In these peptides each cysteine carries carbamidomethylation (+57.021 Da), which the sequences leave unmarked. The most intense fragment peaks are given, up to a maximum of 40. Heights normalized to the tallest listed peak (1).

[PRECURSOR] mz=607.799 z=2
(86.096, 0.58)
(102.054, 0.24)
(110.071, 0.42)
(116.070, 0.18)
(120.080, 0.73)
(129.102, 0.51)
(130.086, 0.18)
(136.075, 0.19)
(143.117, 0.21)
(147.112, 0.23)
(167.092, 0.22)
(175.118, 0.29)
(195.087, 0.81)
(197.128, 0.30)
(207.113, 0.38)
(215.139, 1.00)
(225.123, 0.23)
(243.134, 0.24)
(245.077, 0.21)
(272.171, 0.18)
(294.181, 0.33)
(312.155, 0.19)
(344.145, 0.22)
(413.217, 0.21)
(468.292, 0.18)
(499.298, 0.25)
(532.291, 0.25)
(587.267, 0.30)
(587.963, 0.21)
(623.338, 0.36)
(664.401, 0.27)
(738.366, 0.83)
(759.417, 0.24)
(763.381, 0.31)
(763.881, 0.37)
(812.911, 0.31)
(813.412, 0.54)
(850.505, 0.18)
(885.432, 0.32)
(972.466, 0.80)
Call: ELSFDSELFK
How sure: 99%
Backbone bonds with an ion: 6 of 9
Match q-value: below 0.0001
Assigned peaks:
86.096  imm. L/I
102.054  a1
120.080  imm. F
129.102  y1-18
130.086  y1-17
147.112  y1
215.139  a2
225.123  b2-18
243.134  b2
294.181  y2
312.155  b3-18
623.338  y5
738.366  y6
885.432  y7
972.466  y8

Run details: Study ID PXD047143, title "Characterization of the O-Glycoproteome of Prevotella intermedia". The sample under study is from Prevotella intermedia ATCC 25611 = DSM 20706. The proteins underwent trypsin digestion. The measurements were made on Orbitrap Fusion Lumos.